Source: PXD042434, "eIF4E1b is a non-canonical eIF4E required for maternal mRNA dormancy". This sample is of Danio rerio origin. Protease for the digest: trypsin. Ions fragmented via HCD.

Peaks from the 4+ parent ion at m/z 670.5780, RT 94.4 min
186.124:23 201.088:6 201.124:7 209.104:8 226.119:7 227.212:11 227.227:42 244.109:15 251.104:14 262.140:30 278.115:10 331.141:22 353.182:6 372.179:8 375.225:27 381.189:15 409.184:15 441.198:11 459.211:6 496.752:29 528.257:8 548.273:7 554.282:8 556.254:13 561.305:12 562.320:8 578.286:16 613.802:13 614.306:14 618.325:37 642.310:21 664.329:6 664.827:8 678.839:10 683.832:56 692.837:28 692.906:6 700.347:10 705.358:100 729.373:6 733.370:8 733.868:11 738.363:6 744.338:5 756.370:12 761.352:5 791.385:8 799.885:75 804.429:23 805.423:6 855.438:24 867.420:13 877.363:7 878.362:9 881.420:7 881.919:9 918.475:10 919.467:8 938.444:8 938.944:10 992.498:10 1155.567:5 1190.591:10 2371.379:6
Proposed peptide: AEAHFSLVHYAGTVDYNVSGWLDK (0.99)
Elemental formula: C123H175N31O37
Calculated mass: 2678.2765 Da
Precursor mass error: +2.4 ppm
Share of listed intensity explained: 73%
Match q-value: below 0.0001
Protein match: Myosin heavy chain, fast skeletal muscle (myha, F1R6C7)
Position in protein: 577-600
Species: Danio rerio
Precursor neutral mass: 2678.283 Da
Order taken from the database: A1-E2, A3-H4, S6-L7, V14-D15, D23-K24
Peak annotations: 201.088 -> b2 | 201.124 -> internal SL | 209.104 -> internal AH | 244.109 -> internal GW | 262.140 -> y2 | 278.115 -> internal YN | 331.141 -> internal SGW | 353.182 -> y6++ | 375.225 -> y3 | 381.189 -> a4 | 409.184 -> b4 | 496.752 -> b9++ | 528.257 -> a5 | 556.254 -> b5 | 561.305 -> y4 | 578.286 -> b10++ | 613.802 -> b11++ | 614.306 -> b11++ iso1 | 618.325 -> y5 | 642.310 -> b12++ | 683.832 -> b13-H2O++ | 692.837 -> b13++ | 705.358 -> y6 | 733.370 -> b14-H2O++ | 733.868 -> b14-H2O++ iso1 | 738.363 -> b7-H2O | 756.370 -> b7 | 799.885 -> b15++ | 804.429 -> y7 | 855.438 -> b8 | 881.420 -> b16++ | 881.919 -> b16++ iso1 | 918.475 -> y8 | 938.444 -> b17++ | 938.944 -> b17++ iso1 | 992.498 -> b9 | 1155.567 -> b10